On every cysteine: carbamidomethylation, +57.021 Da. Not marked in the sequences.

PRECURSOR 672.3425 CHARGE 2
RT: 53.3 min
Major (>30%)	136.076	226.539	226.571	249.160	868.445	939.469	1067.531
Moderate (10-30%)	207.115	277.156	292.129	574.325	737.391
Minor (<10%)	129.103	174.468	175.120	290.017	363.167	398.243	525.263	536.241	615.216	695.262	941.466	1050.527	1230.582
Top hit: IYQAMYNAITR [secure, 99%]
PTMs: none
Elemental formula: C60H94N16O17S
Precursor error: +0.1 ppm
Explained intensity: 60%
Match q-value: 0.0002
Peak labels: 136.076 = Y immonium | 175.120 = y1 | 249.160 = a2 | 277.156 = b2 | 292.129 = int. YQ | 363.167 = int. YQA | 525.263 = y9-H2O++ | 574.325 = y5 | 737.391 = y6 | 868.445 = y7 | 939.469 = y8 | 1050.527 = b9-H2O | 1067.531 = y9 | 1230.582 = y10

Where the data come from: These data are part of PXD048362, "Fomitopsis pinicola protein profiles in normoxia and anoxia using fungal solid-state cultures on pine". Sample origin: Fomitopsis pinicola. The proteins underwent trypsin digestion. Mass spectrometer: Orbitrap Exploris 480.